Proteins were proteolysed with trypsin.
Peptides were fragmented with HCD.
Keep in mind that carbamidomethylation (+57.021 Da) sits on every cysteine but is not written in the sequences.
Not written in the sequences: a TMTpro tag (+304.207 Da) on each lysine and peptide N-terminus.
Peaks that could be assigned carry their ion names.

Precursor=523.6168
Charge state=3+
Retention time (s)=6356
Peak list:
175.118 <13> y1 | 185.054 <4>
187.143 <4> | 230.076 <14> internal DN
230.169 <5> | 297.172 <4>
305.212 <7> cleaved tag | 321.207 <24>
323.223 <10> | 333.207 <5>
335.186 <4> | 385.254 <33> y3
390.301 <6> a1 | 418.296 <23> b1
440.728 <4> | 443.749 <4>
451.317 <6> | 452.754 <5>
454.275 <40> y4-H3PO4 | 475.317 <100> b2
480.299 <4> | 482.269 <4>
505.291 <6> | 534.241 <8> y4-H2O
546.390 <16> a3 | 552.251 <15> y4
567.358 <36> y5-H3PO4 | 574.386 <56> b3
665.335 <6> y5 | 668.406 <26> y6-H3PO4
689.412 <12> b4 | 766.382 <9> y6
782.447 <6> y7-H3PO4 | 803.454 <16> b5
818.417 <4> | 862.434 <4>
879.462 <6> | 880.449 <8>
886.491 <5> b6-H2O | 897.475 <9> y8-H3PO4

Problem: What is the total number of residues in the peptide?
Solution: 11 residues long.

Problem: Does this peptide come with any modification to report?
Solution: Reportable modification: yes; phosphorylation on S8.

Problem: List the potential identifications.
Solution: {"LGVDNTLS(+79.97)PIR": 0.98}

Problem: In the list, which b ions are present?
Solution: b1, b2, b3, b4 and b5.

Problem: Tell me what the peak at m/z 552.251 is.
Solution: The ion y4 gives the peak at m/z 552.251; it corresponds to the last 4 residues (SPIR), charge 1+.